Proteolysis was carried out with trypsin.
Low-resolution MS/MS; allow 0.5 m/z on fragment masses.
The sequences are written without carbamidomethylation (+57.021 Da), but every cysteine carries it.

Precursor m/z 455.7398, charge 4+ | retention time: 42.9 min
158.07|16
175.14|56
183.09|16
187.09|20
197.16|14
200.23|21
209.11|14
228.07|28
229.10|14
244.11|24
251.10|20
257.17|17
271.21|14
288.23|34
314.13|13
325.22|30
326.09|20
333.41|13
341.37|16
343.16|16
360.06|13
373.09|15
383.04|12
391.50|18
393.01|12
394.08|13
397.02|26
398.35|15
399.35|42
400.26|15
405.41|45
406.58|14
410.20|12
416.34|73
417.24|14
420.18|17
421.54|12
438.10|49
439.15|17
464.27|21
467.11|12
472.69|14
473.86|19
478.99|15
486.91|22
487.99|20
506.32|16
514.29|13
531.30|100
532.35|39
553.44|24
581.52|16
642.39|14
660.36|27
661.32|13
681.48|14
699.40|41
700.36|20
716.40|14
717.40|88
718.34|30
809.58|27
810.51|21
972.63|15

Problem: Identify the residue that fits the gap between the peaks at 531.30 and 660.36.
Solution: Observed 129.06, residue mass 129.04, matched to glutamate (E).

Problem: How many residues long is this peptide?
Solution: The peptide has 15 residues.

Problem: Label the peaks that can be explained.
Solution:
mz,ion
175.14,y1 +R
288.23,y2 +L
416.34,y3 +Q
531.30,y4 +D
660.36,y5 +E
717.40,y6 +G
506.32,y8++ +YM
257.17,b2 +KK
809.58,b7
405.41,b7++
972.63,b8 +Y
486.91,b8++
325.22,b8+++
158.07,y1-NH3
271.21,y2-NH3
514.29,y4-NH3
642.39,y5-H2O
699.40,y6-H2O
553.44,a5
417.24,y3 isotope
532.35,y4 isotope
661.32,y5 isotope
718.34,y6 isotope

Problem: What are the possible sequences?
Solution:
1. KKPLNIDYMGEDQLR, probability 99%

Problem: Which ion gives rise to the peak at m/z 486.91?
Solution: The ion at m/z 486.91 is b8++, corresponding to the first 8 residues (KKPLNIDY), charge 2+.

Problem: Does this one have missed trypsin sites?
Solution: The peptide has 1, after K1.

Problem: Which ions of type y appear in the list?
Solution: y1, y2, y3, y4, y5, y6 and y8.

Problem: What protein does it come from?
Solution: Troponin T, slow skeletal muscle (Tnnt1, O88346), residues 190 to 204.